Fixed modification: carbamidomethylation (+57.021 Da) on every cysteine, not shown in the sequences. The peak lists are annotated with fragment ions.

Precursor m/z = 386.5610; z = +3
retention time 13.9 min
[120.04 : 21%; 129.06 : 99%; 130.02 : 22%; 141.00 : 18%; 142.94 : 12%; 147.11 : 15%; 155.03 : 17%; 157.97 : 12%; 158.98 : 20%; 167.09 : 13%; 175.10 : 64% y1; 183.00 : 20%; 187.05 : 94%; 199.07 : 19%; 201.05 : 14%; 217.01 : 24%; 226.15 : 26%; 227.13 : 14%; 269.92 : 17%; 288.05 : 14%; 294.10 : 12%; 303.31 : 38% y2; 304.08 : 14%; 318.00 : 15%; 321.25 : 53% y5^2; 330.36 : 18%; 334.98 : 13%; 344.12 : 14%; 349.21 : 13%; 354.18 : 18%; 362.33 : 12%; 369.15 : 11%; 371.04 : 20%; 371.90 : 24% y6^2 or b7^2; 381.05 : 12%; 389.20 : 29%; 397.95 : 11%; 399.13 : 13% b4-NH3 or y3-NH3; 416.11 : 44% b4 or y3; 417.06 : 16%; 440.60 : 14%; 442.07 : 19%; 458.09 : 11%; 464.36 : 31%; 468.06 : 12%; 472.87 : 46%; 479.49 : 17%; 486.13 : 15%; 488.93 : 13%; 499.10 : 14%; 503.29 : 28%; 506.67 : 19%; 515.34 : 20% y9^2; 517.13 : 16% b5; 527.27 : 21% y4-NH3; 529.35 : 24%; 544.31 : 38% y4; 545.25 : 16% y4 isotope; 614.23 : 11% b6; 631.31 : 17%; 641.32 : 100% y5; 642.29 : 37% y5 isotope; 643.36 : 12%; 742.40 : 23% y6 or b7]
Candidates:
1) KASETPQLKR (confidence 99%)
Monoisotopic mass: 1156.6564 Da | Precursor mass error: +4.1 ppm | Explained intensity: 34% | Source protein: Glyceraldehyde-3-phosphate dehydrogenase (A0A913WWP2) | Residues: 263-272 | Organism: Exaiptasia diaphana | Observed mass: 1156.661 Da | Residues the ladder does not order: A2-T5, Q7-L8

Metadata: In terms of species, the sample is from Exaiptasia diaphana. Conditions of this sample: material: host tissue fraction (symbionts removed). The protease used was trypsin. Spectra were recorded on Orbitrap Fusion Lumos using HCD fragmentation. Fragment m/z values are accurate only to about 0.5.